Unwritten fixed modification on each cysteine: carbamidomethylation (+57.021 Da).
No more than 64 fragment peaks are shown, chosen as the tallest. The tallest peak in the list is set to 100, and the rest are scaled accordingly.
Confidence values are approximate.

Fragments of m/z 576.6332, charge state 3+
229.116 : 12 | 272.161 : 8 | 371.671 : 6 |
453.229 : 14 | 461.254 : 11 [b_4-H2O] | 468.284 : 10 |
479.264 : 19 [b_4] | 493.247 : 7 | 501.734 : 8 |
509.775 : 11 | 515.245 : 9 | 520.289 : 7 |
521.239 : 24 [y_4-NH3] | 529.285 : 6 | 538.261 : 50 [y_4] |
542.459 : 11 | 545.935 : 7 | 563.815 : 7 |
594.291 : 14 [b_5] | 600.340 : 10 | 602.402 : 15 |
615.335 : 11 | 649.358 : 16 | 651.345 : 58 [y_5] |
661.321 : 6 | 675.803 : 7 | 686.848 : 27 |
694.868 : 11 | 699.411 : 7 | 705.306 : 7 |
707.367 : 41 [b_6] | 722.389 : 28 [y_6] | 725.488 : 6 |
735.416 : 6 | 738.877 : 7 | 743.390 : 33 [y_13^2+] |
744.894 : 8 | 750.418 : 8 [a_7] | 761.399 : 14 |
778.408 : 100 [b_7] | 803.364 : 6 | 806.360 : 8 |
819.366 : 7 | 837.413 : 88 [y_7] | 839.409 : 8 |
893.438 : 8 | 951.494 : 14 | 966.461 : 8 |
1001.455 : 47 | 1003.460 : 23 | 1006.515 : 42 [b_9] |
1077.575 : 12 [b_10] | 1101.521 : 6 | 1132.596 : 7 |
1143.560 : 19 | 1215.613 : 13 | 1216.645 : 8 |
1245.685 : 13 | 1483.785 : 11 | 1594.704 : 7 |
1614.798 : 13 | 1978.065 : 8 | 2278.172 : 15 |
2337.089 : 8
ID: ELHVDLALDAINYNK, 0.99
Formula: C77H122N20O25
Monoisotopic mass: 1726.8890 Da
Matched intensity: 50%
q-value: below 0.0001
Measured neutral mass: 1726.878 Da
Order taken from the database: E1-L2, H3-V4, N12-K15

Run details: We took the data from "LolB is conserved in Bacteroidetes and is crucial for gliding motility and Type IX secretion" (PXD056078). The sample was prepared from Flavobacterium johnsoniae. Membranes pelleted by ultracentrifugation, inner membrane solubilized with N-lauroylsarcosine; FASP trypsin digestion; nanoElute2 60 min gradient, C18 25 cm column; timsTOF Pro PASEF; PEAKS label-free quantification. Protease: trypsin. Spectrometer: timsTOF Pro.